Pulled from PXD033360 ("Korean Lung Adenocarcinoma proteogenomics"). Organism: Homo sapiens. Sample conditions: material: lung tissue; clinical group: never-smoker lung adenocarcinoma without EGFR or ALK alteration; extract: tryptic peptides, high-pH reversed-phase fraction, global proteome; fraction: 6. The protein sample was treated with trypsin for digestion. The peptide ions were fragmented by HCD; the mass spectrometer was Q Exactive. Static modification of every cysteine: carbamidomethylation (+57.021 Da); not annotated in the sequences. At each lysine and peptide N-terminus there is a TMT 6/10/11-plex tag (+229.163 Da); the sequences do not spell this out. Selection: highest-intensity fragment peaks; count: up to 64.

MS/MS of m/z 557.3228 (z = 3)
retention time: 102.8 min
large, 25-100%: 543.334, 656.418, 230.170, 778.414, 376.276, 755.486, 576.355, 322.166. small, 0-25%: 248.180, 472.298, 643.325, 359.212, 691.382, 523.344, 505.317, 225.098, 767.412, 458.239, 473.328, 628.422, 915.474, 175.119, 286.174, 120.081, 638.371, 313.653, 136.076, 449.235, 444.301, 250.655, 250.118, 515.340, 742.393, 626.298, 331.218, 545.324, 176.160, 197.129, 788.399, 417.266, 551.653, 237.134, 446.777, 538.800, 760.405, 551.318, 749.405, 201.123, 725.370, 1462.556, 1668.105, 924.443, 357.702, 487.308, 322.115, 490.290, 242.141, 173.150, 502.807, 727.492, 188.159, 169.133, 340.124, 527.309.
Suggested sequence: EIAIVHSDAEK [high, 99%]
Modifications: only the fixed ones; Matched intensity: 72%; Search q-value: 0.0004; Source protein: Pinin (PNN, Q9H307); Location: 341-351; Organism: Homo sapiens; Stretches of unproven order: none
Assigned peaks: 225.10 -> HS internal, 230.17 -> whole tag, 237.13 -> VH internal, 322.12 -> HSD-H2O internal, 331.22 -> a1+, 340.12 -> HSD internal, 359.21 -> b1+, 376.28 -> y1+, 444.30 -> a2+, 446.78 -> b6++, 449.24 -> y6-H2O++, 458.24 -> y6++, 472.30 -> b2+, 487.31 -> y2-H2O+, 490.29 -> b7++, 505.32 -> y2+, 515.34 -> a3+, 538.80 -> b8-H2O++, 543.33 -> b3+, 551.32 -> precursor-H2O+++, 551.65 -> precursor-H2O+++ isotope, 576.36 -> y3+, 628.42 -> a4+, 656.42 -> b4+, 691.38 -> y4+, 727.49 -> a5+, 755.49 -> b5+, 760.41 -> y5-H2O+, 778.41 -> y5+, 915.47 -> y6+